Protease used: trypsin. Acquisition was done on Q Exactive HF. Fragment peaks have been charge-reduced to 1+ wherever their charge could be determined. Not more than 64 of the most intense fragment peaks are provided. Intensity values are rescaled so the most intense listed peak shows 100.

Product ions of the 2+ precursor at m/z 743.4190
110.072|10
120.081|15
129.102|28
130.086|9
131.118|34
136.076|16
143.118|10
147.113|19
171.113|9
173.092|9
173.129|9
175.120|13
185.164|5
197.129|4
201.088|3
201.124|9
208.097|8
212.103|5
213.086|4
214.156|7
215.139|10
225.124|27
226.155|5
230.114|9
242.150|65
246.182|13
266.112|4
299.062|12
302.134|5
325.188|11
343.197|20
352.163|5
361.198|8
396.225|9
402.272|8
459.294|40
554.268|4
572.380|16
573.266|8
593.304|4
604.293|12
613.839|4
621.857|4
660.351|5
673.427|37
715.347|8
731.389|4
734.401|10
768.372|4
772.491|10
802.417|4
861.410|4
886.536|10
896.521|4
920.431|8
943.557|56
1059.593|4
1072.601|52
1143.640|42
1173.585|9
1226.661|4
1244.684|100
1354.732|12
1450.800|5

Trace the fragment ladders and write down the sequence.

The precursor m/z of 743.4190 at charge 2+ translates to a neutral mass of 1484.823 Da.

Start at 19.018 (water plus a proton) and follow the y series from the C-terminus:
y1 147.113: +128.095 = K
y2 246.182: +99.069 = V
y? 402.272: +156.090 = a gap that fits R, or G + V (order open)
y? 459.294: +57.022 = G
y? 572.380: +113.086 = L/I
y? 673.427: +101.047 = T
y? 772.491: +99.064 = V
y? 886.536: +114.045 = N
y? 943.557: +57.021 = G
y? 1072.601: +129.044 = E
y? 1143.640: +71.039 = A
y? 1244.684: +101.044 = T
Subtract the last y ion from the whole peptide (MH+): 241.15 = a gap that fits L/I + Q (order open)

b ladder as read from the N-terminus, with a proton (1.007) as the base:
b2 242.150: +241.143 = a gap that fits L/I + Q (order open)
b3 343.197: +101.047 = T

Together the steps give (241.143 Da)TAEGNVTLG(156.090 Da)VK, with each open stretch written as its mass. Any L could be I.

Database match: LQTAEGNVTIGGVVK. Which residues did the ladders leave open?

LQ weighs 241.143, for the gap of 241.143.
GV weighs 156.090, for the gap of 156.090.
Calculated mass 1484.820 Da; observed 1484.823 Da.

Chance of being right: 0.99
Peak annotations: 129.102 y1-H2O, 130.086 y1-NH3, 143.118 int IG-CO, 147.113 y1, 171.113 int IG, 173.092 int TA, 173.129 int VT-CO, 197.129 int TI-H2O, 201.088 int AE, 201.124 int VT, 212.103 int QT-H2O, 214.156 a2, 215.139 int TI, 225.124 b2-NH3, 230.114 int QT, 242.150 b2, 246.182 y2, 302.134 int TAE, 325.188 b3-H2O, 343.197 b3, 396.225 b4-H2O, 402.272 y4, 459.294 y5, 572.380 y6, 613.839 y13-H2O++, 673.427 y7, 772.491 y8, 886.536 y9, 943.557 y10, 1072.601 y11, 1143.640 y12, 1244.684 y13, 1354.732 y14-H2O